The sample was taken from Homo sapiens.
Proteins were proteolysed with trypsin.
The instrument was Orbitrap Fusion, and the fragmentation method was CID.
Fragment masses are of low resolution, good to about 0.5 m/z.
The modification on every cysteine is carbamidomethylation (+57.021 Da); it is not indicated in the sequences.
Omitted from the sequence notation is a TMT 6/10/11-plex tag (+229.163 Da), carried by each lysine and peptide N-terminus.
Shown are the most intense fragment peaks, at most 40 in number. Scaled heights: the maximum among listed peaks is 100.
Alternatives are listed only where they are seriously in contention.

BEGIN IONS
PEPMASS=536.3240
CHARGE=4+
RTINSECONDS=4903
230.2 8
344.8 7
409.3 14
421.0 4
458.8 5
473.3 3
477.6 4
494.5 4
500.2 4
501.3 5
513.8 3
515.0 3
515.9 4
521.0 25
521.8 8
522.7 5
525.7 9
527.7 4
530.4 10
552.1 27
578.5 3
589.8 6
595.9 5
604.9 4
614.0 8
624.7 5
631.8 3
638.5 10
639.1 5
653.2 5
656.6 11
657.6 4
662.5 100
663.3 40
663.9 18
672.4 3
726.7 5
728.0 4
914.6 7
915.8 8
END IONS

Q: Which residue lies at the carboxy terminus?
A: K, lysine.

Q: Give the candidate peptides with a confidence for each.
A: TKEVADCFKK
Confidence: confident

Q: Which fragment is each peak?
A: 344.8 b2++, 409.3 b3++, 494.5 b5++, 521.0 y4++, 552.1 b6++, 578.5 y5++, 614.0 y6++, 631.8 b7++, 663.9 y7++

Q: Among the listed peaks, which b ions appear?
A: b2, b3, b5, b6 and b7.

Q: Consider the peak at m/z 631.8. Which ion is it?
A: The ion observed at m/z 631.8 is b7++. It represents the first 7 residues (TKEVADC), charge 2+.

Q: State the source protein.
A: E3 SUMO-protein ligase RanBP2 (RANBP2, P49792), residues 3026 to 3035.

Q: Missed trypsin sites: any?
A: Yes, 2: after K2 and K9.